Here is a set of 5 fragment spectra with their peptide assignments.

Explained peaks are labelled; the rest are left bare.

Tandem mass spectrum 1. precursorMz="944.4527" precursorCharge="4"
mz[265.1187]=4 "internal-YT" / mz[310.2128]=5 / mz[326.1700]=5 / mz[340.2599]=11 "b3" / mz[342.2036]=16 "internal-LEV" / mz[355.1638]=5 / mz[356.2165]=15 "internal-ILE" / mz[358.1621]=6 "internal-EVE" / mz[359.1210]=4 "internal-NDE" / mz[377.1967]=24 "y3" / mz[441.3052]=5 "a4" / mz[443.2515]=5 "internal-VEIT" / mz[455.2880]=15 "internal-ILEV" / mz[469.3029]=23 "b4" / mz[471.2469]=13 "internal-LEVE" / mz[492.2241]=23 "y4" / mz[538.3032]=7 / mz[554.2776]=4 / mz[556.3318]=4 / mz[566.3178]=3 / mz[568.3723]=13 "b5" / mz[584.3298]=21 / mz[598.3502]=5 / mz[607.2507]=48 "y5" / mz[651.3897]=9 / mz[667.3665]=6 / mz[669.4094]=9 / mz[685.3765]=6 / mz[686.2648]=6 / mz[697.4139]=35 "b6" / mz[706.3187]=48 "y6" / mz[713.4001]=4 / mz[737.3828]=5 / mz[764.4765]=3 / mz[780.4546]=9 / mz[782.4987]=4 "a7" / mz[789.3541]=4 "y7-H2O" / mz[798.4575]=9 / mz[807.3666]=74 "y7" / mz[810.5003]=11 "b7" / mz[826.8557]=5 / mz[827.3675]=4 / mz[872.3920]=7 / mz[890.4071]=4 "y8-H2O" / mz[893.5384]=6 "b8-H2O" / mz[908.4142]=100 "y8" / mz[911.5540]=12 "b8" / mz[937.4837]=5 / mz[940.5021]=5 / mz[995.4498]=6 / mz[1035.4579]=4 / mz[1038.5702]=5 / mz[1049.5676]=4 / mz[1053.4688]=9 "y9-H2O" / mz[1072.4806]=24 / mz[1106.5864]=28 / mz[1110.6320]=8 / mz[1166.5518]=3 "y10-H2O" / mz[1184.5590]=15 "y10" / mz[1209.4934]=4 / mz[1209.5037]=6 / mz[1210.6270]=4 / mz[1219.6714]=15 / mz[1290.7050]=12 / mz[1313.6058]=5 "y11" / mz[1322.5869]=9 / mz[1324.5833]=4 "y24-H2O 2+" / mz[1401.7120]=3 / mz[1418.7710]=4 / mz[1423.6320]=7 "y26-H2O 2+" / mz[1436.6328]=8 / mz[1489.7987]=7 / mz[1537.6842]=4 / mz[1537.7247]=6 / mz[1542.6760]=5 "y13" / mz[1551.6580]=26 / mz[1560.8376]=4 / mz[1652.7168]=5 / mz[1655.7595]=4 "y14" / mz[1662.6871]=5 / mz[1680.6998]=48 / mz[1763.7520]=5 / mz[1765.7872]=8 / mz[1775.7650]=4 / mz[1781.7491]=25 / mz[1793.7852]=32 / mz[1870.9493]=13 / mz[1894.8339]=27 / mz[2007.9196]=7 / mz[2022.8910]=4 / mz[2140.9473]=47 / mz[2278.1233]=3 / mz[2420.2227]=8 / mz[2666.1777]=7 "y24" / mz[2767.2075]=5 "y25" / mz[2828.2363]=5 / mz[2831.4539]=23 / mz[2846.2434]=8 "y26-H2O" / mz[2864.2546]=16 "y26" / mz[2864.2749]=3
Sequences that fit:
  IILEVEITPTGGEEDGVTHEINDELYTTVDDAMR - 99%
Share of listed intensity explained: 50%
Organism: Streptomyces rimosus

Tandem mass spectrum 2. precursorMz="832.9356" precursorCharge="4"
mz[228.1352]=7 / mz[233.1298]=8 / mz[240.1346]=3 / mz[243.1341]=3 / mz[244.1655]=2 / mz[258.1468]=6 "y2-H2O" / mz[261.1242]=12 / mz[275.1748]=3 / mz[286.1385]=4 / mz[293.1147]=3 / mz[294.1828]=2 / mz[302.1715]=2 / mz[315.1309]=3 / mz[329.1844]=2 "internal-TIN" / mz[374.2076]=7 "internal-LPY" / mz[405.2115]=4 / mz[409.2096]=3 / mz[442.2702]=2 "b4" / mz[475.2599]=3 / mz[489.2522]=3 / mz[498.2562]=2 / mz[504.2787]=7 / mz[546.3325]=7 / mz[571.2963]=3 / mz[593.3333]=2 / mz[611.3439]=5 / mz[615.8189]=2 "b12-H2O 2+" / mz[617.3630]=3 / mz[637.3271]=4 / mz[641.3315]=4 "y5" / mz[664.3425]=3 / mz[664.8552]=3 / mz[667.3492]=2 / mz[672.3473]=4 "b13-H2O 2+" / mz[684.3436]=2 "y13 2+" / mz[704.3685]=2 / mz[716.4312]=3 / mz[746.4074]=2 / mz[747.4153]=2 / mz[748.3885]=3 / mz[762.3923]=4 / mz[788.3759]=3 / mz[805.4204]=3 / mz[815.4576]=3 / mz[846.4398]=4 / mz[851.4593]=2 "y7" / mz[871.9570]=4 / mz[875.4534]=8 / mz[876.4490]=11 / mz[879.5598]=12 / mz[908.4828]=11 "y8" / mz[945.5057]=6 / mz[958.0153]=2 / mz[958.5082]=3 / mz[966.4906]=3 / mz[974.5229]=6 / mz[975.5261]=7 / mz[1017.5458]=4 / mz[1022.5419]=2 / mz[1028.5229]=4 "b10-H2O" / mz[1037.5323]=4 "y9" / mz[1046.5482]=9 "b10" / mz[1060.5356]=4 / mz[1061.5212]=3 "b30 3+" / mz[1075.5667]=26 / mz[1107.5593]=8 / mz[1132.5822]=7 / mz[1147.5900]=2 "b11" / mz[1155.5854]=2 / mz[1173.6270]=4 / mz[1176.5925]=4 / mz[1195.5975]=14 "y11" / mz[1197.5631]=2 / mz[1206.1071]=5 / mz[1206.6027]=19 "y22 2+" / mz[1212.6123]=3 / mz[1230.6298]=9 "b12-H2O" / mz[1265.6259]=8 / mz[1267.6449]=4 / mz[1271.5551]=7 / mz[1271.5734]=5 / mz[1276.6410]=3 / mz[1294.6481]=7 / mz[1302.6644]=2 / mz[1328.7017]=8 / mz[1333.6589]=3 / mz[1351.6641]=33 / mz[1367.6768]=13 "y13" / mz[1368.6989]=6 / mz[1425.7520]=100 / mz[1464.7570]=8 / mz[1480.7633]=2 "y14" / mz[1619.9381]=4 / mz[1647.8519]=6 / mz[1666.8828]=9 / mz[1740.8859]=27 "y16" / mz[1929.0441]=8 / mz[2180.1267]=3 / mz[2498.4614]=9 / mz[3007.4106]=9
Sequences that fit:
  AKIELSSSTETTINLPYITASAEGPLHLDEK - 90%
Share of listed intensity explained: 23%
Organism: Streptomyces rimosus

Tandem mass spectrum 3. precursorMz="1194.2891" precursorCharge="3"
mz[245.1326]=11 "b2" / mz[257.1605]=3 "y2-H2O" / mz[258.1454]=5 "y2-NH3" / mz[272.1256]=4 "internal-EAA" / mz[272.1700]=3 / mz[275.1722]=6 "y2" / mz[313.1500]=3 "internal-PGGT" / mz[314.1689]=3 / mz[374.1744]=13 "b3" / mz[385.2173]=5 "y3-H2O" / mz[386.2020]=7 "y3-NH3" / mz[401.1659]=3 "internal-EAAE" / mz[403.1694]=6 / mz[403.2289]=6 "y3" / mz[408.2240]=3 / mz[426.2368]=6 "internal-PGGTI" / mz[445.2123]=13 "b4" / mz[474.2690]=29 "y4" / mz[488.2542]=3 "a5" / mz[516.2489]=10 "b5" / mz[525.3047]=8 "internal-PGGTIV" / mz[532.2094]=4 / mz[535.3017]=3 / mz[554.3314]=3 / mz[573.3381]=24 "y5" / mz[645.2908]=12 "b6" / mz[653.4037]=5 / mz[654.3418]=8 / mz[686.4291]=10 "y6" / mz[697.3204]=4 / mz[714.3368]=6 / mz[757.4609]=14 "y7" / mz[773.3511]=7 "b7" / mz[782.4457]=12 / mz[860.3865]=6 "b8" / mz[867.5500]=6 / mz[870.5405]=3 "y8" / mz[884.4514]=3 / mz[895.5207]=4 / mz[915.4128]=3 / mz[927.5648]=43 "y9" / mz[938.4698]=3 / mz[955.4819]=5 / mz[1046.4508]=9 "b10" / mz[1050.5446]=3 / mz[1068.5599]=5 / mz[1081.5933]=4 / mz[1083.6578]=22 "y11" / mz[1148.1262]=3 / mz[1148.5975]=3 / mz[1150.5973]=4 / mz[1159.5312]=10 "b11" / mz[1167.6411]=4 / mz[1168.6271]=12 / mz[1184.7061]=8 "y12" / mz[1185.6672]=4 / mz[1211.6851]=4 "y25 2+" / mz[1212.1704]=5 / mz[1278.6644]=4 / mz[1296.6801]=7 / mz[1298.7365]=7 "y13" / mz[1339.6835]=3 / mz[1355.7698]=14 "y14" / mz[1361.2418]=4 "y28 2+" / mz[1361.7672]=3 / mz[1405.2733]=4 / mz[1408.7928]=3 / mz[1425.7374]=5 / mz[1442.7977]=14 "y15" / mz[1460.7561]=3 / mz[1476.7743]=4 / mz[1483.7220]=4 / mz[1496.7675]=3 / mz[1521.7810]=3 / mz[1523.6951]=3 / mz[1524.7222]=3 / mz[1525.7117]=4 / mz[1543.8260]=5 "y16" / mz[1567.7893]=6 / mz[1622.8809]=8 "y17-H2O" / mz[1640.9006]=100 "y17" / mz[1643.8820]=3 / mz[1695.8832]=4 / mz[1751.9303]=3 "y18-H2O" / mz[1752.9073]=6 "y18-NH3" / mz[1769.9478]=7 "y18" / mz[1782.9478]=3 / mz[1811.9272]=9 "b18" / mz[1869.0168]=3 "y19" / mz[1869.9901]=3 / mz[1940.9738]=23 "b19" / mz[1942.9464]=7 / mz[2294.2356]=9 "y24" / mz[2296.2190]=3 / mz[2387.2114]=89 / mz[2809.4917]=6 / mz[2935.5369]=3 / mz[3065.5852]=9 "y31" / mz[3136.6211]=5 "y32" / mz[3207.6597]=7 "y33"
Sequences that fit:
  MIEAAEQSGELKPGGTIVEPTSGNTGVGLAIVAQQK - 99%
Share of listed intensity explained: 63%
Organism: Streptomyces rimosus

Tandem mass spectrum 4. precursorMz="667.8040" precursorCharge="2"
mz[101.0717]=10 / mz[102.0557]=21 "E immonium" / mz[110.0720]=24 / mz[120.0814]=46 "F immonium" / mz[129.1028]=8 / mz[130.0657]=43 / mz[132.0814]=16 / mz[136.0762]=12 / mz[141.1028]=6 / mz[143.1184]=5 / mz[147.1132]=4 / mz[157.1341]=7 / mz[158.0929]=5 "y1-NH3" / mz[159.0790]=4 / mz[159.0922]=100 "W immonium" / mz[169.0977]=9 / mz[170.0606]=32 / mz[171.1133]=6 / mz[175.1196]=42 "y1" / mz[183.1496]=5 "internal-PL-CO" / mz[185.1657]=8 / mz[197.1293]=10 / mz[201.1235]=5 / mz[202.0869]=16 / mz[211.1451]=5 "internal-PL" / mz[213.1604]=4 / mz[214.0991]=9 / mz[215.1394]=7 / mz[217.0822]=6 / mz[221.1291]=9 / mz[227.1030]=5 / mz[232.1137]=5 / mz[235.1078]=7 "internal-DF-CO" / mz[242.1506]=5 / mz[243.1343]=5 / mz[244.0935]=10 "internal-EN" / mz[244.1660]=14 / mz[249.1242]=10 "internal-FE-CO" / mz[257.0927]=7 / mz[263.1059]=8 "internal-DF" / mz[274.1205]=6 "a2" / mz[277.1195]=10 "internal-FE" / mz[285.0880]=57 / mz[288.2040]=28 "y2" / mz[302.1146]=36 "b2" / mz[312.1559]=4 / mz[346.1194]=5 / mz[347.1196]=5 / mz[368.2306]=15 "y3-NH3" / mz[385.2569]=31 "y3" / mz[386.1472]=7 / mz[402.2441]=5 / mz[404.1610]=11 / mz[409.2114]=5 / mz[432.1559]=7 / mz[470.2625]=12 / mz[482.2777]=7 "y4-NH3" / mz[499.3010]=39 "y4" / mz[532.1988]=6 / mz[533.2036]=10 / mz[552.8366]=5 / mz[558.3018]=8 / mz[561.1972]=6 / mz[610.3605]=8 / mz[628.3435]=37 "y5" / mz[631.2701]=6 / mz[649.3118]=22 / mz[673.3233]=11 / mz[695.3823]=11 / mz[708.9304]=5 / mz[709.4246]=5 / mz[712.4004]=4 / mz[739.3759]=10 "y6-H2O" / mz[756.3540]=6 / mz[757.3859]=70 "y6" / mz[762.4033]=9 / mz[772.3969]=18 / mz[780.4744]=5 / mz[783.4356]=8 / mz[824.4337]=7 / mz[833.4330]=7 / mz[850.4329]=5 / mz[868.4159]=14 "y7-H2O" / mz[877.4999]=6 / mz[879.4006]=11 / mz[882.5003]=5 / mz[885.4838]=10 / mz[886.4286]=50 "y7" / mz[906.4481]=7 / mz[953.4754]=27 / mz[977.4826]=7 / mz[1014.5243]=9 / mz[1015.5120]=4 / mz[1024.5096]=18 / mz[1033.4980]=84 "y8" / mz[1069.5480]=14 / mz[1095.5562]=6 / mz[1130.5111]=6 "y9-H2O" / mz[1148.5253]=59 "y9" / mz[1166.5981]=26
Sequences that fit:
  WDFEEENPLR - 99%
Share of listed intensity explained: 51%
Organism: Streptomyces rimosus

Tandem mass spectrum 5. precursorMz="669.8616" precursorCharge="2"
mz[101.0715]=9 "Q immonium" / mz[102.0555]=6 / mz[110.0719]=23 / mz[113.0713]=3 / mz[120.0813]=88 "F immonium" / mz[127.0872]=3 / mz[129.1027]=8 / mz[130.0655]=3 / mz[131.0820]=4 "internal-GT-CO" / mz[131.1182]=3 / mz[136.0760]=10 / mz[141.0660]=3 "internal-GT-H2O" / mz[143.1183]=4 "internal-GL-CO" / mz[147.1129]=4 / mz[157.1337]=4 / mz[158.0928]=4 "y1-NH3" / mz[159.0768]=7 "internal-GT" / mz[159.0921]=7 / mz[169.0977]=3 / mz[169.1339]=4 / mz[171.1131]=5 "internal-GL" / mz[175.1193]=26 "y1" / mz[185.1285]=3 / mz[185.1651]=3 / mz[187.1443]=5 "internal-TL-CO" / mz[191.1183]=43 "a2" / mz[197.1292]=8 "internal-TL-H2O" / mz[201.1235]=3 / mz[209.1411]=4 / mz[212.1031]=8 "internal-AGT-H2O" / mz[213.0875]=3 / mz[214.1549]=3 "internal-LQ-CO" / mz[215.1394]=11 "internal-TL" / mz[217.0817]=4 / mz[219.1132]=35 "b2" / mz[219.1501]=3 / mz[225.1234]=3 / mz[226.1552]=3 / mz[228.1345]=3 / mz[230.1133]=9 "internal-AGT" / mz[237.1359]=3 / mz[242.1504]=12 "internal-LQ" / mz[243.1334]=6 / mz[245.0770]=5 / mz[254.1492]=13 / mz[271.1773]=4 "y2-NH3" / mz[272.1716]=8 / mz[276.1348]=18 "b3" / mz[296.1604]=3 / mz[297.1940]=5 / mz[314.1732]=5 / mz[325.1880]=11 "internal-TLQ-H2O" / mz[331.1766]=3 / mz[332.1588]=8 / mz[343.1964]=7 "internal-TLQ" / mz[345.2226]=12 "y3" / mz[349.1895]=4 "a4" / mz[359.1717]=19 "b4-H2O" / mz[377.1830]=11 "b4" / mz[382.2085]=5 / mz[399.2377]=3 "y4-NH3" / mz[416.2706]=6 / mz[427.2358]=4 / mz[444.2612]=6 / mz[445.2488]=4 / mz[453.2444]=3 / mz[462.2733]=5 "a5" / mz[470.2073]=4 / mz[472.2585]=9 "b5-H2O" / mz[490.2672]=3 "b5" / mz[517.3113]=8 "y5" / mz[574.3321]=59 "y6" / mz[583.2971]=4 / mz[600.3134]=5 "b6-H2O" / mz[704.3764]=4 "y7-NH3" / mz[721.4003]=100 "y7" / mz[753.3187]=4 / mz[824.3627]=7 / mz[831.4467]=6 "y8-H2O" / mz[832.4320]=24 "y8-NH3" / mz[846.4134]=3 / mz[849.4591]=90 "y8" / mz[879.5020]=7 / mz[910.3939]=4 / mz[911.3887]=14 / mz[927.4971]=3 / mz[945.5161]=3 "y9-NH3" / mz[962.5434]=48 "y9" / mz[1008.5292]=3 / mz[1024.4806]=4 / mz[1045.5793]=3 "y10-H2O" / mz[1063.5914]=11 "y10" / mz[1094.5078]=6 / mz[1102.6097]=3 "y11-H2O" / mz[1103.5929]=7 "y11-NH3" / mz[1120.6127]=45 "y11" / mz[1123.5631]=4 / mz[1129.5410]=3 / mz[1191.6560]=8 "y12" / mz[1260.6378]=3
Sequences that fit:
  FAGTLQFGTAGLR - 99%
Share of listed intensity explained: 75%
Organism: Streptomyces rimosus

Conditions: Material from Streptomyces rimosus subsp. rimosus was analysed. Peptides were produced with trypsin as the protease. The spectra were recorded on Q Exactive HF. These are deconvoluted peaks, so an ion of higher charge, the precursor included, can appear at its 1+ m/z.